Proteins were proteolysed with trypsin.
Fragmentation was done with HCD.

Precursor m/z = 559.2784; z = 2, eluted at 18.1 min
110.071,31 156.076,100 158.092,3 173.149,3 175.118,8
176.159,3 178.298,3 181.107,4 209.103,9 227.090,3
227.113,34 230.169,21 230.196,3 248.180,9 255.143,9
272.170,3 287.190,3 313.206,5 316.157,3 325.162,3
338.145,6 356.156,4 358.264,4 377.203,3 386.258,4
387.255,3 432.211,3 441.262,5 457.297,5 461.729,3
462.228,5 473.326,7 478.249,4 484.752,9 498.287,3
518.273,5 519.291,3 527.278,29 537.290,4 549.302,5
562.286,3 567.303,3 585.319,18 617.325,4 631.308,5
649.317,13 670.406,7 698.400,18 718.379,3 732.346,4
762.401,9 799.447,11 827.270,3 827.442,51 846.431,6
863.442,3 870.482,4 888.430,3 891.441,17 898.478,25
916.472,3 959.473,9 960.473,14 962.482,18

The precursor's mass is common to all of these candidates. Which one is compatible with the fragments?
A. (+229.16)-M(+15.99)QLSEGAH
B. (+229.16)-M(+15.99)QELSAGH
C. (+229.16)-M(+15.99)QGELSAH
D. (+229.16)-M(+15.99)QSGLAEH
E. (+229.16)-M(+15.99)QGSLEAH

Choose E, (+229.16)-M(+15.99)QGSLEAH.

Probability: 0.99
Labelled peaks: y1 = 156.076, b6-CH4SO = 827.442, y2 = 227.113, Imm-H = 110.071, precursor-CH4SO²⁺ = 527.278, b7-CH4SO = 898.478, intact tag = 230.169, b7 = 962.482, b5-CH4SO = 698.400, b4-CH4SO = 585.319, b6 = 891.441, b4 = 649.317, y2-H2O = 209.103, b5 = 762.401, y3-H2O = 338.145, b2-CH4SO = 441.262, b4-H2O = 631.308, y3 = 356.156, b3-CH4SO = 498.287, b3 = 562.286, b1 = 377.203